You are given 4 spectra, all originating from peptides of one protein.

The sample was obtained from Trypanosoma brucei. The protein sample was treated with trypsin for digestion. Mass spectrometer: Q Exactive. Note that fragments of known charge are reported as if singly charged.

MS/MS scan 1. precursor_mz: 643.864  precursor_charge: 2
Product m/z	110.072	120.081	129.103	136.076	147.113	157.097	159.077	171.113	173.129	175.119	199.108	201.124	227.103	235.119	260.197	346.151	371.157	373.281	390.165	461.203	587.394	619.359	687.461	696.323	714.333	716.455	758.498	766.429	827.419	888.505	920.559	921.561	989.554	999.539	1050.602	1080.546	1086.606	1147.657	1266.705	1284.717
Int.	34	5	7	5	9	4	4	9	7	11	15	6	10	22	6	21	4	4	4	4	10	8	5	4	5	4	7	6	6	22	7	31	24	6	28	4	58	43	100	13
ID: LSPTGDETIILK
Estimated confidence: 0.99
Other possibilities: none found
Fragment matches: 129.103 [y1-H2O], 147.113 [y1], 173.129 [a2], 201.124 [b2], 260.197 [y2], 371.157 [internal PTGD], 373.281 [y3], 716.455 [y6], 888.505 [y8], 989.554 [y9], 1086.606 [y10]

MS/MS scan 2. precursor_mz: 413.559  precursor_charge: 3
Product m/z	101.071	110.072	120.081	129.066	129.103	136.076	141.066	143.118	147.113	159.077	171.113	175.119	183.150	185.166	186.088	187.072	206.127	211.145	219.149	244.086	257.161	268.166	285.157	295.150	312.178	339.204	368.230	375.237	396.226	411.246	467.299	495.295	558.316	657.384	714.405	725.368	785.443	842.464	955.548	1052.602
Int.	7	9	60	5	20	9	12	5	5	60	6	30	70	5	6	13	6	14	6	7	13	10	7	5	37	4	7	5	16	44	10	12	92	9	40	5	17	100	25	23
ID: DAPIGAGVFVHR
Estimated confidence: 0.99
Other possibilities: none found
Fragment matches: 101.071 [internal GA-CO], 110.072 [imm(H)], 120.081 [imm(F)], 129.066 [internal GA], 143.118 [internal IG-CO], 159.077 [a2], 171.113 [internal IG], 175.119 [y1], 183.150 [internal PI-CO], 186.088 [internal GAG], 187.072 [b2], 206.127 [y3++], 211.145 [internal PI], 268.166 [internal PIG], 285.157 [internal GAGV], 295.150 [y2-NH3], 312.178 [y2], 339.204 [internal APIG], 396.226 [internal PIGAG], 411.246 [y3], 495.295 [internal PIGAGV], 558.316 [y4], 657.384 [y5], 714.405 [y6], 785.443 [y7], 842.464 [y8], 955.548 [y9], 1052.602 [y10]

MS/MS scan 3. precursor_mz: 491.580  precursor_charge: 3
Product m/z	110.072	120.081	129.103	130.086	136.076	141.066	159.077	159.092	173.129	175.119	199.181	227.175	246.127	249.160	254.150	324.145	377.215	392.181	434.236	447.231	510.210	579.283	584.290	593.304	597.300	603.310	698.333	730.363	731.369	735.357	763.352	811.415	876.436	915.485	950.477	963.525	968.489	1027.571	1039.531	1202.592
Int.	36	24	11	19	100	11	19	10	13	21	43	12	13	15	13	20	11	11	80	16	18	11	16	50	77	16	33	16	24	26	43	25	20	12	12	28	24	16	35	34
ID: GEWHPGVLYGTTR
Estimated confidence: 0.99
Other possibilities: none found
Fragment matches: 110.072 [imm(H)], 136.076 [imm(Y)], 159.077 [a2], 159.092 [imm(W)], 175.119 [y1], 254.150 [internal PGV], 324.145 [internal WH], 377.215 [y3], 434.236 [y4], 510.210 [b4], 579.283 [y5-H2O], 597.300 [y5], 735.357 [a7], 763.352 [b7], 876.436 [b8], 963.525 [y9]

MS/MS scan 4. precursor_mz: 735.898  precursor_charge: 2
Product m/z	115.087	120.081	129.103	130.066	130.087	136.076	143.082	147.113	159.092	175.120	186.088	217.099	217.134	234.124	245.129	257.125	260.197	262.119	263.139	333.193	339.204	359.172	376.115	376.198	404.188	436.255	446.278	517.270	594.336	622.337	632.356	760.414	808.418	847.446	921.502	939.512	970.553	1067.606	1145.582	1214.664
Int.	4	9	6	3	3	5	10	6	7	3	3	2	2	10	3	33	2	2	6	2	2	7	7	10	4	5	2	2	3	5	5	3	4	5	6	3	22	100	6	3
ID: AANFPPLQWWLK
Estimated confidence: 0.99
Other possibilities: none found
Fragment matches: 115.087 [a2], 120.081 [imm(F)], 129.103 [y1-H2O], 130.087 [y1-NH3], 143.082 [b2], 147.113 [y1], 159.092 [imm(W)], 186.088 [internal AN], 217.134 [internal FP-CO], 234.124 [internal NF-CO], 245.129 [internal FP], 257.125 [b3], 260.197 [y2], 262.119 [internal NF], 339.204 [internal PLQ], 359.172 [internal NFP], 436.255 [internal PPLQ], 446.278 [y3], 622.337 [internal PPLQW], 632.356 [y4], 760.414 [y5], 808.418 [internal PPLQWW], 970.553 [y7], 1067.606 [y8], 1214.664 [y9]

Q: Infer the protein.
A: Phosphatidylinositol 4-phosphate 5-kinase (Tb07.21H15.560, Q57XR1).

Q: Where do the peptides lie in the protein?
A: DAPIGAGVFVHR (380-391), GEWHPGVLYGTTR (409-421), AANFPPLQWWLK (458-469), LSPTGDETIILK (560-571).

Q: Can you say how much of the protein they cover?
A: 6% coverage, from 49 of 823 residues.